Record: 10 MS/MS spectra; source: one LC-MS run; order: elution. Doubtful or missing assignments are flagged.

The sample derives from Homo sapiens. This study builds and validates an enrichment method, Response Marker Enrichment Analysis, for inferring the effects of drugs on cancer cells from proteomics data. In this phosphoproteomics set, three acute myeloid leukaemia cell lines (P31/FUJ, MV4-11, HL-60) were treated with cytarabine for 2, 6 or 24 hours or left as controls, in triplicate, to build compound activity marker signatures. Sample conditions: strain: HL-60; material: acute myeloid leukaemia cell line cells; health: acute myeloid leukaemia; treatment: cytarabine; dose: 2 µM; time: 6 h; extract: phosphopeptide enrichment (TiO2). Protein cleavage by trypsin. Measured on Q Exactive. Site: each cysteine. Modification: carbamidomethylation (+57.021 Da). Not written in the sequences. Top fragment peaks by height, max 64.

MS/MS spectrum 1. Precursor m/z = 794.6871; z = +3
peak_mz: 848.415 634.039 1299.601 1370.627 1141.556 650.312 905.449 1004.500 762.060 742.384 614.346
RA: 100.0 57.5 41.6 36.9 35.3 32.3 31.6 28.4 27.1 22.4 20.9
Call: FLYYEM[Oxidation]GYKS[Phospho]RSEQLTDR
Certainty: less likely, 25%
Other candidates: FLYYEM[Oxidation]GYKSRS[Phospho]EQLTDR (less likely, 10%); FLYY[Phospho]EM[Oxidation]GYKSRSEQLTDR (less likely, 5%); FLYYEM[Oxidation]GYKSRSEQLT[Phospho]DR (less likely, 5%)
Assigned peaks under the best match: y10^2 = 650.312, y7 = 848.415, y8 = 1004.500, y10 = 1299.601

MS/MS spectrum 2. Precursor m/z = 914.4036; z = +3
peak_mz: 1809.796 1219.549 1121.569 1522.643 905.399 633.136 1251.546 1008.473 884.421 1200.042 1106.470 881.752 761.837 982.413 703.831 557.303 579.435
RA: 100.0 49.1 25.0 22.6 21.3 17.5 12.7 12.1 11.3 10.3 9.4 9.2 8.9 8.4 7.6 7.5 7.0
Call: ATAS[Phospho]PRPSSGNIPSSPTASGGGS[Phospho]PTSPR
Certainty: less likely, 25%
Other candidates: ATASPRPSS[Phospho]GNIPSSPTASGGGS[Phospho]PTSPR (less likely, 5%); ATASPRPS[Phospho]SGNIPSSPTASGGGS[Phospho]PTSPR (less likely, 5%); ATAS[Phospho]PRPSSGNIPSSPTASGGGSPTS[Phospho]PR (less likely, 5%)
Assigned peaks under the best match: y5 = 557.303, y16^2 = 761.837, p-H3PO4^3 = 881.752, y10-H3PO4 = 884.421, y10 = 982.413, b11-H3PO4 = 1008.473, b11 = 1106.470, b12-H3PO4 = 1121.569, b12 = 1219.549, y13 = 1251.546, y16 = 1522.643

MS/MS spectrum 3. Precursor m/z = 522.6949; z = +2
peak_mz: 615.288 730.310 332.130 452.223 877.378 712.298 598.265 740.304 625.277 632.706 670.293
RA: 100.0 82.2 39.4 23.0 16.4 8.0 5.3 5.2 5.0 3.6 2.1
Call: S[Phospho]FDYNYR
Certainty: highly likely, 95%
Other candidates: none found
Chemical formula: C44H58N11O17P
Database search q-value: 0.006
Assigned peaks: b3-H3PO4 = 332.130, y3 = 452.223, y4-NH3 = 598.265, y4 = 615.288, y5-H2O = 712.298, y5 = 730.310, y6 = 877.378

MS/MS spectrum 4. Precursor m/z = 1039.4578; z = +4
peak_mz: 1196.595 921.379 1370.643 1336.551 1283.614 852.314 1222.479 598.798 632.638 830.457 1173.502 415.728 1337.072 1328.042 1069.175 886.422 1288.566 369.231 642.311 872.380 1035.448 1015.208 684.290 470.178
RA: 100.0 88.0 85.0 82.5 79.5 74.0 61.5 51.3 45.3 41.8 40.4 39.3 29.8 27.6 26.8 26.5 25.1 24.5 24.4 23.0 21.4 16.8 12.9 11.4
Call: NTADHDES[Phospho]PPRTPTGNAPSSESDIDISSPNVSHDESIAK
Certainty: about even, 40%
Other candidates: NT[Phospho]ADHDESPPRTPTGNAPSSESDIDISSPNVSHDESIAK (less likely, 10%); NTADHDESPPRT[Phospho]PTGNAPSSESDIDISSPNVSHDESIAK (less likely, 5%)
Assigned peaks under the best match: y11^2 = 598.798, y12^2 = 642.311, b8-H3PO4 = 852.314, b17-H3PO4^2 = 872.380, y8 = 886.422, b17^2 = 921.379, y31^3 = 1069.175, b23-H3PO4^2 = 1173.502, y11 = 1196.595, b23^2 = 1222.479, y12 = 1283.614, b25-NH3^2 = 1328.042, b25^2 = 1336.551, y13 = 1370.643

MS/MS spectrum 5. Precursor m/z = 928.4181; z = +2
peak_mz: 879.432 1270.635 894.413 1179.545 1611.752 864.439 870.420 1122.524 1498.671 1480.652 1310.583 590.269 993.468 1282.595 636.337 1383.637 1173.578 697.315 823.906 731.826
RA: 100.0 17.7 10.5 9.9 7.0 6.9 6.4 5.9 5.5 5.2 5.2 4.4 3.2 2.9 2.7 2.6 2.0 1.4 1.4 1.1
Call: [Acetyl]-S[Phospho]YGRPPPDVEGMTSLK
Certainty: almost certain, 99%
Other candidates: none found
Chemical formula: C77H123N20O29PS
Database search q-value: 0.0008
Assigned peaks: b11-H3PO4^2 = 590.269, y6 = 636.337, y15^2 = 823.906, y8 = 864.439, p-H3PO4^2 = 879.432, b8-H3PO4 = 894.413, b9-H3PO4 = 993.468, b10-H3PO4 = 1122.524, y11 = 1173.578, b11-H3PO4 = 1179.545, y12 = 1270.635, b12-H3PO4 = 1310.583, b14-H3PO4 = 1498.671, b15-H3PO4 = 1611.752

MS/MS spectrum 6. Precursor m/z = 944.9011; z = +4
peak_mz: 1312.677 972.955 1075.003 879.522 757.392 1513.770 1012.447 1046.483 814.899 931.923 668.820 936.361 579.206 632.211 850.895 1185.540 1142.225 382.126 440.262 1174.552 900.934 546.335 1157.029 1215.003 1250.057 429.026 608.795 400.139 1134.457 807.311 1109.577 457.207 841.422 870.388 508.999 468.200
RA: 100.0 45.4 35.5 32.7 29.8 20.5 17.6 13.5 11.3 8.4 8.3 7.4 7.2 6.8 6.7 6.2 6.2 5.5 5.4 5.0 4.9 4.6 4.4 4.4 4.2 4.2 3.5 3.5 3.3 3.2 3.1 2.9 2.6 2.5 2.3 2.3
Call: [Gln->pyro-Glu]-QGSGSS[Phospho]QPMEVQEGYGFGSGDDPYSSAEPHVSGVKR
Certainty: about even, 55%
Other candidates: [Gln->pyro-Glu]-QGSGS[Phospho]SQPMEVQEGYGFGSGDDPYSSAEPHVSGVKR (less likely, 15%); [Gln->pyro-Glu]-QGS[Phospho]GSSQPMEVQEGYGFGSGDDPYSSAEPHVSGVKR (less likely, 10%); [Gln->pyro-Glu]-QGSGSSQPMEVQEGY[Phospho]GFGSGDDPYSSAEPHVSGVKR (less likely, 5%)
Assigned peaks under the best match: b5 = 400.139, y8^2 = 440.262, y5 = 546.335, y14^2 = 757.392, y15^2 = 814.899, y8 = 879.522, y17^2 = 900.934, y19^2 = 972.955, y20^2 = 1046.483, y21^2 = 1075.003, y14 = 1513.770

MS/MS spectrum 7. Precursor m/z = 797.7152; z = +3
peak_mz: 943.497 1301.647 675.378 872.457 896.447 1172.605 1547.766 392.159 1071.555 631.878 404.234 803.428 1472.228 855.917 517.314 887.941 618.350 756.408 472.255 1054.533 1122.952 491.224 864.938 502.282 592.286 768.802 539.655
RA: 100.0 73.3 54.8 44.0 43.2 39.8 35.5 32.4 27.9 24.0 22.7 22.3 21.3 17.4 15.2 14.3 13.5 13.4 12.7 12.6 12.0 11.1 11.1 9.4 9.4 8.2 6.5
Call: STVLTPM[Oxidation]FVETQAS[Phospho]QGTLQTR
Certainty: almost certain, 99%
Other candidates: none found
Chemical formula: C98H164N27O38PS
Assigned peaks: int(PM[Oxidation]F) = 392.159, int(PM[Oxidation]FV) = 491.224, b5 = 502.282, y5 = 618.350, y6 = 675.378, y7 = 803.428, y8-H3PO4 = 872.457, y14-H3PO4 = 1547.766

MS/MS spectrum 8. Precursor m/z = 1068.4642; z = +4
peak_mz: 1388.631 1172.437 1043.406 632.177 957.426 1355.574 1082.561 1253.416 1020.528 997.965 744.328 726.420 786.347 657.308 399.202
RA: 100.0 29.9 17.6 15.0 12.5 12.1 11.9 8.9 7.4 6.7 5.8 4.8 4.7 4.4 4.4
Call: RPTLAWLEDSSSCSDIPKLEGDSDDLLEDS[Phospho]DSEEHSR
Certainty: less likely, 30%
Other candidates: RPTLAWLEDSS[Phospho]SCSDIPKLEGDSDDLLEDSDSEEHSR (less likely, 5%); RPTLAWLEDSSSCSDIPKLEGDS[Phospho]DDLLEDSDSEEHSR (less likely, 5%)
Assigned peaks under the best match: y3 = 399.202, y5 = 657.308, y6 = 744.328, y9-H3PO4 = 1043.406, b9 = 1082.561, y10-H3PO4 = 1172.437, y10-NH3 = 1253.416

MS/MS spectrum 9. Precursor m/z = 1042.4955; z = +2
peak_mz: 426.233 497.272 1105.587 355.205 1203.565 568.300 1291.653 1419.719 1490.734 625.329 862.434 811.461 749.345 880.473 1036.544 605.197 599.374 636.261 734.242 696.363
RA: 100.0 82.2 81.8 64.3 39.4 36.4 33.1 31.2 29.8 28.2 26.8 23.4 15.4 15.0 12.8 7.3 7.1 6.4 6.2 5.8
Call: NS[Phospho]LQAAKAGLEDECKTLR
Certainty: about even, 50%
Other candidates: NSLQAAKAGLEDECKT[Phospho]LR (less likely, 10%)
Assigned peaks under the best match: y10-NH3 = 1203.565, y11 = 1291.653, y12 = 1419.719, y13 = 1490.734

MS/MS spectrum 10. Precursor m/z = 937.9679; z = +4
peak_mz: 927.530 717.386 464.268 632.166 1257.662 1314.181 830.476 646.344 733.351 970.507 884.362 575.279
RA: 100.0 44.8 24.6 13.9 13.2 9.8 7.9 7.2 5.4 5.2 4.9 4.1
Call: no reliable match